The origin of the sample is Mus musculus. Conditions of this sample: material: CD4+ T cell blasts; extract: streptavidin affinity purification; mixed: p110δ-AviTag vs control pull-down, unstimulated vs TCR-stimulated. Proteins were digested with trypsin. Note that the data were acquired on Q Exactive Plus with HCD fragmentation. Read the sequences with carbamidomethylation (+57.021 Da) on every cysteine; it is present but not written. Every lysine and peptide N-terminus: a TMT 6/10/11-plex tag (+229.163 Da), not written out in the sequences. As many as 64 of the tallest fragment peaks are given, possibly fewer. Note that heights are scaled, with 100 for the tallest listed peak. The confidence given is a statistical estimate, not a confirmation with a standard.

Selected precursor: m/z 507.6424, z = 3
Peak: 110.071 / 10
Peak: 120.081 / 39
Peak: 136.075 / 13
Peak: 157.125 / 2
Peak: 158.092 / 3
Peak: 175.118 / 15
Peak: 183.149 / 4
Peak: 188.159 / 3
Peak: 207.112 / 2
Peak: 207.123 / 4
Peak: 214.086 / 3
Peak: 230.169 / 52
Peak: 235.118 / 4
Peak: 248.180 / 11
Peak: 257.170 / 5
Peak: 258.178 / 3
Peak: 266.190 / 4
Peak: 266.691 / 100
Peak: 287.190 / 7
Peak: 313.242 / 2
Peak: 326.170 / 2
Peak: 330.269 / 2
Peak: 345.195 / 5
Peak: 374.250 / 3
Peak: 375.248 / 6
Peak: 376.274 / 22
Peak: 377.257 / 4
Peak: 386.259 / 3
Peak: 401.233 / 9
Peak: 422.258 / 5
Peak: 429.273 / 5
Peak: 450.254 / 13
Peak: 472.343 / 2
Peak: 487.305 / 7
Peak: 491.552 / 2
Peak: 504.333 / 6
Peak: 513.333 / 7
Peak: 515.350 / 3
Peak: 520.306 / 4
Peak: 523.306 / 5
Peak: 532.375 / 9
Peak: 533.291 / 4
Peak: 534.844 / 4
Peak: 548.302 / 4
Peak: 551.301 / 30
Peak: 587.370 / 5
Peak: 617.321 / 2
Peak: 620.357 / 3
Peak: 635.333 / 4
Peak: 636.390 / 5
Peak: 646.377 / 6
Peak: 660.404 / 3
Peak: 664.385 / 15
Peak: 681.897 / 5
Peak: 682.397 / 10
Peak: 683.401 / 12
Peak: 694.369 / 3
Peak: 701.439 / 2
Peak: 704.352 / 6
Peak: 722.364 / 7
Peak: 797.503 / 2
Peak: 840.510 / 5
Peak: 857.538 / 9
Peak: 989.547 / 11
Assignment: GYTIPIDKR
Confidence: 0.50
Lower-ranked matches: GYTIPLDKR, probability 0.50
I/L variants: identical fragment masses.
Neutral mass: 1519.905 Da
Labelled peaks, taking the likeliest candidate: Imm-Y = 136.075; y1-NH3 = 158.092; y1 = 175.118; cleaved tag = 230.169; y2-NH3 2+ = 258.178; y2 2+ = 266.691; b1 = 287.190; internal PID = 326.170; a2 = 422.258; y5 2+ = 429.273; b2 = 450.254; y2-NH3 = 515.350; a3 = 523.306; y2 = 532.375; b3-H2O = 533.291; b3 = 551.301; a4 = 636.390; b4-H2O = 646.377; b4 = 664.385; y5-NH3 = 840.510; y5 = 857.538; b7 = 989.547